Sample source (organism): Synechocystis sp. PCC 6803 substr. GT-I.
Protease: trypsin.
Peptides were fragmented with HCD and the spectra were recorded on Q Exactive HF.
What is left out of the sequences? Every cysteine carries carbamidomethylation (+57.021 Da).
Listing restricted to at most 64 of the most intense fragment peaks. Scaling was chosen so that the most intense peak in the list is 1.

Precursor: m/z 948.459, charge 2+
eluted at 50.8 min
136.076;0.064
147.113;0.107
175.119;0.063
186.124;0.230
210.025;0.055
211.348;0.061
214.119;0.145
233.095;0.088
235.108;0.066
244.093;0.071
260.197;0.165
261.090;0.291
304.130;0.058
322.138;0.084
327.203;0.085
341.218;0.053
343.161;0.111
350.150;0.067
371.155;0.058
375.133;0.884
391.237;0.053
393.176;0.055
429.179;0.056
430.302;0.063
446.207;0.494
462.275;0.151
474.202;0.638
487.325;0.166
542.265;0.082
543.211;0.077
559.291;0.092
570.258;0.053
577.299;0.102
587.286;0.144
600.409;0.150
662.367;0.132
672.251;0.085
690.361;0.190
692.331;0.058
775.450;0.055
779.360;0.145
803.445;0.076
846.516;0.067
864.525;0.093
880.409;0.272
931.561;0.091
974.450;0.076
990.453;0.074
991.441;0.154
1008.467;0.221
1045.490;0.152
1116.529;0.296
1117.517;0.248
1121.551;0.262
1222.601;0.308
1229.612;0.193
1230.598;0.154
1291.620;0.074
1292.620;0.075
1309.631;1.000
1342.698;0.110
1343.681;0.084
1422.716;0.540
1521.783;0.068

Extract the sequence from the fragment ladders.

Precursor m/z = 948.459, charge = 2+, neutral mass = 1894.903 Da.

y-ion ladder, read starting at the C-terminus, from H2O plus a proton (19.018):
y1 147.113: +128.095 = K
y2 260.197: +113.084 = L/I
y3 391.237: +131.040 = M
y4 462.275: +71.038 = A
y5 577.299: +115.024 = D
y6 692.331: +115.032 = D
y7 779.360: +87.029 = S
y8 880.409: +101.049 = T
y9 1008.467: +128.058 = Q
y10 1121.551: +113.084 = L/I
y11 1222.601: +101.050 = T
y12 1309.631: +87.030 = S
y13 1422.716: +113.085 = L/I
y14 1521.783: +99.067 = V
Difference between MH+ and the last y ion: 374.13 = an unassigned stretch

Take a proton (1.007) as the start and read the b series from the N-terminus:
b2 261.090: +260.083 = a mass that would fit E + M
b3 375.133: +114.043 = N
b4 474.202: +99.069 = V
b5 587.286: +113.084 = L/I

These singly charged ions give only part of the sequence: <260.083>NVLSTLQTSDDAMLK. Mass does not tell L from I, so L stands for either.

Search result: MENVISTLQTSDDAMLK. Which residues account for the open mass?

260.083 Da is ME, whose residues add up to 260.083.
Whole peptide: calculated 1894.902 Da, measured 1894.903.

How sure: firm
Labelled peaks: y12 at 1309.631, b3 at 375.133, b4 at 474.202, y13 at 1422.716, a4 at 446.207, y11 at 1222.601, b2 at 261.090, y8 at 880.409, y10 at 1121.551, internal-NV-CO at 186.124, y9 at 1008.467, y2 at 260.197, y9-NH3 at 991.441, y4 at 462.275, y7 at 779.360, internal-NV at 214.119, b5 at 587.286, internal-ENV at 343.161, y1 at 147.113, y5 at 577.299, y5-H2O at 559.291, a2 at 233.095, internal-NVI at 327.203, y12-H2O M+1 at 1292.620, y9-H2O at 990.453, y12-H2O at 1291.620, internal-EN at 244.093, y14 at 1521.783, y6 at 692.331, y3 at 391.237, b5-NH3 at 570.258